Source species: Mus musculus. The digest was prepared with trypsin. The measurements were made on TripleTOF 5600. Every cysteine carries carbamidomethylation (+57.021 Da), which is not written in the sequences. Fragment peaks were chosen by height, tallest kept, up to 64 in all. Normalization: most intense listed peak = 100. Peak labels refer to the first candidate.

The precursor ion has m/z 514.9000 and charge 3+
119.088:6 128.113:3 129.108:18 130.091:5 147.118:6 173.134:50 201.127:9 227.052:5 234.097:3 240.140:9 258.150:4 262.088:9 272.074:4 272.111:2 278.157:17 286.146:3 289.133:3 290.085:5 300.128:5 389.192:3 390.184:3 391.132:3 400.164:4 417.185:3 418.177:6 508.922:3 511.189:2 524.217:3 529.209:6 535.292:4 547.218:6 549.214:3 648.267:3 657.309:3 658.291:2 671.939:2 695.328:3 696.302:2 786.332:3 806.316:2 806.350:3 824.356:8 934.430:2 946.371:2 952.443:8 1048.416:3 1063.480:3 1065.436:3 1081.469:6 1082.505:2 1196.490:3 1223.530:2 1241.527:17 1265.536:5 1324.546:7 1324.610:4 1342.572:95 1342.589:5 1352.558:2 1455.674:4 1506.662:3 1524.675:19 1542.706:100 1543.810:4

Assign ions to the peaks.
278.157 is y2 +MK, 535.292 is y4 +KE, 695.328 is y5 +C, 824.356 is y6 +E, 952.443 is y7 +K, 1241.527 is y9 +CE, 1342.572 is y10 +T, 1455.674 is y11 +L, 201.127 is b2 +SL, 1265.536 is b10, 389.192 is y3-H2O, 806.350 is y6-H2O, 1063.480 is y8-H2O, 1223.530 is y9-H2O, 1324.546 is y10-H2O, 400.164 is internal-CEK-H2O, 418.177 is internal-CEK, 547.218 is internal-CEKE, 549.214 is internal-CKEM

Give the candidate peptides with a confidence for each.
SLTCEKECKEMK, probability 99%